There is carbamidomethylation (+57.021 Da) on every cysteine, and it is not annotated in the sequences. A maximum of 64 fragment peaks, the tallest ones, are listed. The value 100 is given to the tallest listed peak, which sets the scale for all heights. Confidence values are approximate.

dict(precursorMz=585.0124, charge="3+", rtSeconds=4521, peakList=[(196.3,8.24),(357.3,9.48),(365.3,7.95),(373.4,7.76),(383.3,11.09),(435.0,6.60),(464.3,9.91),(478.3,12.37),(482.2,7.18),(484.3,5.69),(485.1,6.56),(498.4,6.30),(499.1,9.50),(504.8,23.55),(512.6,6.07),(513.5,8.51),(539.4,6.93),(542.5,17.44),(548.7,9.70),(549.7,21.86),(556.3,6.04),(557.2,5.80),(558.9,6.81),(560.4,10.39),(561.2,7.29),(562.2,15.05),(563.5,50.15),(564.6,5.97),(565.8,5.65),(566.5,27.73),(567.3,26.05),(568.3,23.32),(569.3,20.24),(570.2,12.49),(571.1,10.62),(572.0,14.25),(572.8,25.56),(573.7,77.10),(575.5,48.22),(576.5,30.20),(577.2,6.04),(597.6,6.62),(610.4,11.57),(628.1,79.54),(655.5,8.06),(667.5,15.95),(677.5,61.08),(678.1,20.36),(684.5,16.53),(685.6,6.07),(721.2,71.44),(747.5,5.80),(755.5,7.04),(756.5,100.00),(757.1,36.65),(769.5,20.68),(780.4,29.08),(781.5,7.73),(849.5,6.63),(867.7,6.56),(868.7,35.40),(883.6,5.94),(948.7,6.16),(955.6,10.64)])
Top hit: QIASVEGISVNLGKPIK (0.99)
PTMs: none
Molecular formula: C78H137N21O24
Mass error: +0.5 ppm
From protein: ADP-ribosylation factor-binding protein GGA1 (GGA1, Q06336)
Order not fixed by the main ion series: Q1-I2, G7-I8, G13-K14, P15-K17
Ion assignments:
357.3  y3
383.3  b4-NH3
478.3  y9++
504.8  y15+++
542.5  y5
563.5  y11++
597.6  b12-H2O++
610.4  b6-H2O
628.1  y12++
655.5  y6
667.5  b7-H2O
677.5  y13++
721.2  y14++
756.5  y15++
769.5  y7
868.7  y8
955.6  y9

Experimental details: The sample was prepared from Saccharomyces cerevisiae. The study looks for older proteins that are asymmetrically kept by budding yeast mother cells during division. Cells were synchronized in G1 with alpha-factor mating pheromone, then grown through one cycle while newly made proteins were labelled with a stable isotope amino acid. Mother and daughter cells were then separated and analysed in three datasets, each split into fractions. Recorded for this sample: material: mother cells; treatment: alpha-factor synchronization; time: one cell cycle after G1 release; fraction: fraction 21. Protease: trypsin. Instrument = LTQ Orbitrap. Fragment m/z values are accurate only to about 0.5.